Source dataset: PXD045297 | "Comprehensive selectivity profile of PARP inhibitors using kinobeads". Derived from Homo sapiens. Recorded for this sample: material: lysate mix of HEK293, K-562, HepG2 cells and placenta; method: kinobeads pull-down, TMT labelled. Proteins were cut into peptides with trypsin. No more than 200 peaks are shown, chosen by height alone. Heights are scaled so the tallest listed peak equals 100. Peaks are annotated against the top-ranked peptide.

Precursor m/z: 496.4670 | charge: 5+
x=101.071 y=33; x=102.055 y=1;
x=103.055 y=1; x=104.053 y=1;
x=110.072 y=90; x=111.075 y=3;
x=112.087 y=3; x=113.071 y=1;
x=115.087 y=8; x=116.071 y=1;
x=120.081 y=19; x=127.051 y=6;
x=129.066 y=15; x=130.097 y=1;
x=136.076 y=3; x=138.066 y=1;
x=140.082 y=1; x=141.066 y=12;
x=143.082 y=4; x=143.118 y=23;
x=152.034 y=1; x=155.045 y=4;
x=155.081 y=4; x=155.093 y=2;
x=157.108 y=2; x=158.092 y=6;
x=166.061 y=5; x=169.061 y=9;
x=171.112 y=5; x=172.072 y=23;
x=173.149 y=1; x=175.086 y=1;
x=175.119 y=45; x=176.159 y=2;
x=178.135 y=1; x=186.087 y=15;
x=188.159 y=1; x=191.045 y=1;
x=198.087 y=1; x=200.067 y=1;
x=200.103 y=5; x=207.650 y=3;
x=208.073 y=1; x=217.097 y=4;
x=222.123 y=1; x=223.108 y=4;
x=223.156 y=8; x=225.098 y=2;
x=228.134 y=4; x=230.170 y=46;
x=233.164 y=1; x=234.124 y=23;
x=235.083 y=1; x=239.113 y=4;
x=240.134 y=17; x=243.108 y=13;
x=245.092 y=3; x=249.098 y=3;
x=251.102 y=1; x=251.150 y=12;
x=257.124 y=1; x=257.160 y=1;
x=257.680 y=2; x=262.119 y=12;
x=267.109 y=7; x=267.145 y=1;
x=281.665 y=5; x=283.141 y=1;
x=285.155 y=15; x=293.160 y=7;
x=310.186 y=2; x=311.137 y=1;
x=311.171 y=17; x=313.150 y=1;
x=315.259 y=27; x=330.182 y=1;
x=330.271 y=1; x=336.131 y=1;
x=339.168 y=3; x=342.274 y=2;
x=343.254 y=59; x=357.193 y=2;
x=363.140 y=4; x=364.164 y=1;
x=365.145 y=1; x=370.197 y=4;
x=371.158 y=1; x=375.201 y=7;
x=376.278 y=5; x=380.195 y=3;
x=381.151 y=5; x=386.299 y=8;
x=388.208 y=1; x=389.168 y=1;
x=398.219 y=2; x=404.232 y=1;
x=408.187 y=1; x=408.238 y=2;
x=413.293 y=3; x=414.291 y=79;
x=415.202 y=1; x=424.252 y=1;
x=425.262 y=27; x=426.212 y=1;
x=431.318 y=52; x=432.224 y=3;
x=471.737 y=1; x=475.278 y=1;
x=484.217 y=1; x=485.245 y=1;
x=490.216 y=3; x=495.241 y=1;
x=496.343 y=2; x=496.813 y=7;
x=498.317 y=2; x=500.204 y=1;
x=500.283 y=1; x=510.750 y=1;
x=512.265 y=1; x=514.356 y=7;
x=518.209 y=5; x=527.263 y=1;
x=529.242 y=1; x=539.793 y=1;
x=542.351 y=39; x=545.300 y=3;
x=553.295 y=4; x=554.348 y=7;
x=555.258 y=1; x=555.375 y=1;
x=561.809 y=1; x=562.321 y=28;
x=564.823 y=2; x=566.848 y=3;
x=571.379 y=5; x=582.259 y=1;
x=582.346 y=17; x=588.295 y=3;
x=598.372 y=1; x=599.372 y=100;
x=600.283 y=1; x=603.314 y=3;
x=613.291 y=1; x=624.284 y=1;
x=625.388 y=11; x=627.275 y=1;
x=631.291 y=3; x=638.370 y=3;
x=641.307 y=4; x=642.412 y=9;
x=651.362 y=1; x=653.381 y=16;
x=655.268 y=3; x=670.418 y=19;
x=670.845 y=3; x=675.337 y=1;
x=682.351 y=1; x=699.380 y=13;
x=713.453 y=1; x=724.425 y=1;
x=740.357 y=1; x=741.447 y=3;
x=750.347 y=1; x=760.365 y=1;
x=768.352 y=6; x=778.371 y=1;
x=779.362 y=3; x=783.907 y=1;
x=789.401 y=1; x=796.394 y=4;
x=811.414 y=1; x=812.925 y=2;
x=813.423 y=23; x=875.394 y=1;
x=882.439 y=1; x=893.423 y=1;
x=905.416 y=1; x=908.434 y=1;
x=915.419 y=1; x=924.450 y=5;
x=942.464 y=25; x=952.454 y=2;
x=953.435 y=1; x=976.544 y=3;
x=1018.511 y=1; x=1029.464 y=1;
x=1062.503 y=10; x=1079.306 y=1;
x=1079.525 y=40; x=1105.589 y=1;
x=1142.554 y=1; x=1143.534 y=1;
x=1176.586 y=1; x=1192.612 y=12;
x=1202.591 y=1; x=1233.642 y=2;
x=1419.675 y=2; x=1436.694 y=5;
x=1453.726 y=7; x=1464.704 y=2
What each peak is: 101.071 [imm. Q] | 102.055 [imm. E] | 110.072 [imm. H] | 111.075 [imm. H isotope] | 112.087 [imm. R-NH3] | 115.087 [internal AA-CO] | 120.081 [imm. F] | 129.066 [internal GA] | 143.082 [internal AA] | 143.118 [internal GI-CO] | 157.108 [y1-H2O] | 158.092 [y1-NH3] | 171.112 [internal GI] | 172.072 [internal NG] | 175.119 [y1] | 186.087 [internal QG] | 200.103 [internal AQ] | 223.156 [internal LH-CO] | 228.134 [internal IN] | 230.170 [intact tag] | 234.124 [internal NF-CO] | 239.113 [internal HE-CO] | 243.108 [internal ANG] | 249.098 [internal HE-H2O] | 251.150 [internal LH] | 257.124 [internal AQG] | 262.119 [internal NF] | 267.109 [internal HE] | 281.665 [y4 2+] | 285.155 [internal NGI] | 315.259 [a1] | 343.254 [b1] | 363.140 [internal HEN-H2O] | 375.201 [internal INF] | 380.195 [internal LHE] | 381.151 [internal HEN] | 386.299 [a2] | 388.208 [internal HHI] | 389.168 [internal NHH] | 398.219 [internal FLH] | 408.238 [y3-NH3] | 414.291 [b2] | 425.262 [y3] | 432.224 [internal GINF] | 471.737 [y7 2+] | 485.245 [y11 3+] | 512.265 [internal NFLH] | 514.356 [a3] | 518.209 [internal HENH] | 527.263 [internal FLHE] | 542.351 [b3] | 545.300 [y4-NH3] | 562.321 [y4] | 571.379 [a4] | 582.346 [b4-NH3] | 588.295 [y9-NH3 2+] | 599.372 [b4] | 653.381 [b5-NH3] | 682.351 [y5-NH3] | 699.380 [y5] | 713.453 [a6] | 724.425 [b6-NH3] | 741.447 [b6] | 783.907 [y12 2+] | 796.394 [y6-NH3] | 813.423 [y6] | 924.450 [y7-H2O] | 942.464 [y7] | 1062.503 [y8-NH3] | 1079.525 [y8] | 1192.612 [y9] | 1436.694 [y11-NH3] | 1453.726 [y11]
Assignment: [+229.1629]-IAQGAANGINFLHENHHIHR
Reliability: 99%
Formula: C106[13C]4H169N36[15N]O29
Theoretical neutral mass: 2477.2991 Da
Cleavages seen: 15 of 19
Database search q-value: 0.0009
Protein: Interleukin-1 receptor-associated kinase 4 (IRAK4, Q9NWZ3)
Position in protein: 291-310
Organism: Homo sapiens